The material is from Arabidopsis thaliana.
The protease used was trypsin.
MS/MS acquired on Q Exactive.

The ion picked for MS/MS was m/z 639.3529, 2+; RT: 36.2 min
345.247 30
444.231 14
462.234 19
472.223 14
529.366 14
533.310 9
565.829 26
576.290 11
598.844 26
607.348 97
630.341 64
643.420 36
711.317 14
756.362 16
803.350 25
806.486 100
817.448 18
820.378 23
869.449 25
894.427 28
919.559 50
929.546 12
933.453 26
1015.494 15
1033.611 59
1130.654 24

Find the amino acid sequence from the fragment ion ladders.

With m/z 639.3529 and charge 2+, the precursor has a neutral mass of 1276.691 Da.

y series read C-terminus first; origin at water plus a proton (19.018):
y? 345.247: +326.229 = a gap, left open
y? 529.366: +184.119 = perhaps A + L/I (order unknown)
y? 643.420: +114.054 = N
y? 806.486: +163.066 = Y
y? 919.559: +113.073 = L/I
y? 1033.611: +114.052 = N
y? 1130.654: +97.043 = P
From the end of the y ladder to the whole peptide (MH+): 147.04 = M(+15.99)

b ladder as read from the N-terminus, with a proton (1.007) as the base:
b? 472.223: +471.216 = a gap, left open
b? 820.378: +348.155 = a gap, left open
b? 933.453: +113.075 = L/I
Delta mass, final b ion to full peptide (MH+ minus water): 326.23 = a gap, left open

Given the precursor mass, the b ion at 820.378 and the y ion at 529.366 break bonds that are 71.04 apart: A

Result: M[Oxidation]PNLYNAL<326.229>, incomplete where a mass is shown. Leu and Ile weigh the same, so both are written L.

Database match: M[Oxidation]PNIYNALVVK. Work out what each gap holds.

The gap of 326.229 is VVK, calculated 326.232.
The peptide's calculated mass is 1276.685 Da.

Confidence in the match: confident
Interpreted peaks: 345.247: y3, 444.231: a4, 462.234: int. IYNA, 472.223: b4, 529.366: y5, 565.829: y10++, 607.348: precursor-CH4SO++, 630.341: precursor-H2O++, 643.420: y6, 803.350: b7-NH3, 806.486: y7, 820.378: b7, 869.449: b8-CH4SO, 919.559: y8, 933.453: b8, 1015.494: b9-NH3, 1033.611: y9, 1130.654: y10